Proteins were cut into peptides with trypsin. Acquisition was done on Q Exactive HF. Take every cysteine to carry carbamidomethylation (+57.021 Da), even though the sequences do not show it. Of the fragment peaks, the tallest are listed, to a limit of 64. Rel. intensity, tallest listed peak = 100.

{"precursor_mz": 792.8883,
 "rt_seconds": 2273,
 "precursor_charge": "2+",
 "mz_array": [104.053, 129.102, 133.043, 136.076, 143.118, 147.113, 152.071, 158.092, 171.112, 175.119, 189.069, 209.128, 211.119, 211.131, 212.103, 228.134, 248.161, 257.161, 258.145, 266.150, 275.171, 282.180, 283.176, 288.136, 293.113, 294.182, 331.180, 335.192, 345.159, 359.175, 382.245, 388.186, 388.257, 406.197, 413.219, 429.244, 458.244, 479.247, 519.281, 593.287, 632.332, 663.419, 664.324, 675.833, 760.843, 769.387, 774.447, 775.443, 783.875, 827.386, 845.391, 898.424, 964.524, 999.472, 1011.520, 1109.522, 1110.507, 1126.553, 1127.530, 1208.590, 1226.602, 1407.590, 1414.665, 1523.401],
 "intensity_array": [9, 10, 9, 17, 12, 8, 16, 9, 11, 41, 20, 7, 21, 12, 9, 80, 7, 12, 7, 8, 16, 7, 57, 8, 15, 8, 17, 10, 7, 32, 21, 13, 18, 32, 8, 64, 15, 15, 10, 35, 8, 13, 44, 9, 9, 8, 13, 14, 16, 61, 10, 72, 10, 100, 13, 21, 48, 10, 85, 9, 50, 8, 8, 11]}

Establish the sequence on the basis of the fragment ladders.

From precursor m/z 792.8883 and charge 2+, the neutral mass comes to 1583.762 Da.

From a start of water plus a proton (19.018), the y ions read from the C-terminal end:
y1 147.113: +128.095 = K
y2 248.161: +101.048 = T
y3 335.192: +87.031 = S
y5 479.247: +144.055 = possibly G + S (order not shown)
y6 593.287: +114.040 = N
y7 664.324: +71.037 = A
y8 827.386: +163.062 = Y
y9 898.424: +71.038 = A
y10 999.472: +101.048 = T
y11 1127.530: +128.058 = Q
y12 1226.602: +99.072 = V
y14 1414.665: +188.063 = possibly G + M, or S + T (order not shown)
From the last y ion to the whole peptide (MH+): 170.10 = possibly A + V, or G + L/I (order not shown)

Here is the b series, read from the N-terminus and starting from a proton (1.007):
b2 171.112: +170.105 = possibly A + V, or G + L/I (order not shown)
b3 228.134: +57.022 = G
b4 359.175: +131.041 = M
b5 458.244: +99.069 = V

Sequence with mass gaps: [gap 170.105]GMVQTAYAN[gap 144.055]STK.

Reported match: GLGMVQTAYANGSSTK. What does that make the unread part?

- GL: calculated 170.106, observed 170.105
- GS: calculated 144.053, observed 144.055
Its calculated mass is 1583.761 Da, and the precursor gives 1583.762.

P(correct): 99%
Peak assignments:
  104.053 Imm-M
  129.102 y1-18
  136.076 Imm-Y
  143.118 a2
  147.113 y1
  171.112 b2
  189.069 internal-GM
  228.134 b3
  248.161 y2
  288.136 internal-GMV
  331.180 a4
  335.192 y3
  359.175 b4
  458.244 b5
  479.247 y5
  593.287 y6
  664.324 y7
  783.875 parent-18^2
  827.386 y8
  898.424 y9
  999.472 y10
  1109.522 y11-18
  1110.507 y11-17
  1127.530 y11
  1208.590 y12-18
  1226.602 y12
  1414.665 y14